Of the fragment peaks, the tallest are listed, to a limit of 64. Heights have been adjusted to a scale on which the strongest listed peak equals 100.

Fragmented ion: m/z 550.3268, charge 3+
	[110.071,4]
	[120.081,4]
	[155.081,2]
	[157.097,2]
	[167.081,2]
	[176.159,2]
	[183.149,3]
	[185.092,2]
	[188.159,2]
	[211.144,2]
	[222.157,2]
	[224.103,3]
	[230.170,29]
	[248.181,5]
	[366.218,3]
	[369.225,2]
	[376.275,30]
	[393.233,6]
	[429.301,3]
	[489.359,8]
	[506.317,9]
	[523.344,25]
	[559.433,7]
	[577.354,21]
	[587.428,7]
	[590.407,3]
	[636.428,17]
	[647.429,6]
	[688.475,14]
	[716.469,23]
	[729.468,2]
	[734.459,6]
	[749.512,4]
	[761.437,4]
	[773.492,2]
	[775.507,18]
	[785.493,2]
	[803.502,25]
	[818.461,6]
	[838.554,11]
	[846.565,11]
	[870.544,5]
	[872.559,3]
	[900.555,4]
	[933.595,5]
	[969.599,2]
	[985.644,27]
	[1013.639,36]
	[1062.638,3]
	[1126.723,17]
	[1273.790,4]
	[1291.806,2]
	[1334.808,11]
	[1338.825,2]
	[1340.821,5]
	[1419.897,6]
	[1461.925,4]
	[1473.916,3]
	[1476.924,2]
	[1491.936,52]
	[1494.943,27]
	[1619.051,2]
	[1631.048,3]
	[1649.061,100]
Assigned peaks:
376.275 → y1
489.359 → y2
590.407 → y3
647.429 → y4
734.459 → y5
393.233 → b1
506.317 → b2
577.354 → b3
761.437 → b5
818.461 → b6
230.170 → intact tag
Peptide matches:
#1 (+229.16)-YLAPSGPSGTLK(+229.16), probable, 90%
Chemical formula: C70[13C]8H127N15[15N]2O21; Backbone bonds with an ion: 10 of 11; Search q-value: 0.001; From protein: Fascin (FSCN1, Q16658); Residues: 230-241; Taxon: Homo sapiens; Precursor neutral mass: 1647.959 Da; Order taken from the database: P4-S5

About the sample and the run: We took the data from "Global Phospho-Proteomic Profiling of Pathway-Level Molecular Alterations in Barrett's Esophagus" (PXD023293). The biological source of the sample is Homo sapiens. Conditions of this sample: material: esophageal biopsy; multiplexed: Barrett's esophagus, paired adjacent normal and non-Barrett's control biopsies. The protein sample was treated with trypsin for digestion. Data acquired on Q Exactive HF-X. Where isotope peaks gave a fragment's charge, it was converted to its singly charged m/z.